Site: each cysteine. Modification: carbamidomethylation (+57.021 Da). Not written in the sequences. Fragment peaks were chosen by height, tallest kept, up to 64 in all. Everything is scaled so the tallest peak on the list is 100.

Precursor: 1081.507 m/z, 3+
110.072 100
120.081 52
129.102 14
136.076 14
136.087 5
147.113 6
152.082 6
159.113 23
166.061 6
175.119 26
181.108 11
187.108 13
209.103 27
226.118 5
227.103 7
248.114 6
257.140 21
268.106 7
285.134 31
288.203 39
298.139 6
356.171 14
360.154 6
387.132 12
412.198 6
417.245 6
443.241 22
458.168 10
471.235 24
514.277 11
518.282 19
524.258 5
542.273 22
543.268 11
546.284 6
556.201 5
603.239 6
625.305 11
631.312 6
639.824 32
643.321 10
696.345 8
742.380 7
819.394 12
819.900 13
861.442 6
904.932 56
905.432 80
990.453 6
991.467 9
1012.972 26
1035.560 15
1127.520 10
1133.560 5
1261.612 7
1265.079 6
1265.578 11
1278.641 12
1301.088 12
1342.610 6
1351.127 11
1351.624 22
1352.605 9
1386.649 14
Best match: SVFHATAFELDTDGNPFDQDIYGREELR [99%]
Modifications: none
Elemental formula: C143H208N38O49
Calculated monoisotopic mass: 3241.4952 Da
Bonds covered: 14 of 27
Taxon: Homo sapiens
Observed mass: 3241.499 Da
Fragment matches:
- imm H, 110.07
- imm F, 120.08
- imm Y, 136.08
- a2, 159.11
- y1, 175.12
- int(HA-CO), 181.11
- b2, 187.11
- int(HA), 209.10
- int(FH-CO), 257.14
- int(FH), 285.13
- y2, 288.20
- int(FHA), 356.17
- int(PFD), 360.15
- y3, 417.25
- a4, 443.24
- b4, 471.24
- a5, 514.28
- y8²⁺, 518.28
- b5-H2O, 524.26
- b5, 542.27
- b10-H2O²⁺, 543.27
- y4, 546.28
- int(PFDQD), 603.24
- b6-H2O, 625.31
- y10-NH3²⁺, 631.31
- y10²⁺, 639.82
- b6, 643.32
- b7-H2O, 696.35
- y6-NH3, 742.38
- y13²⁺, 819.39
- y13²⁺+i, 819.90
- y15²⁺, 904.93
- y15²⁺+i, 905.43
- y17²⁺, 1012.97
- y8, 1035.56
- y9-NH3, 1133.56
- y10-NH3, 1261.61
- y21²⁺, 1265.08
- y21²⁺+i, 1265.58
- y10, 1278.64
- y23-NH3²⁺, 1342.61
- y23²⁺, 1351.13
- y23²⁺+i, 1351.62
- y24²⁺, 1386.65

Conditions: The origin of the sample is Homo sapiens. Conditions of this sample: material: primary fibroblasts; treatment: interleukin 1-beta; extract: cytoplasmic fraction; method: Q Exactive, data-dependent, label-free. Precursors were fragmented using HCD.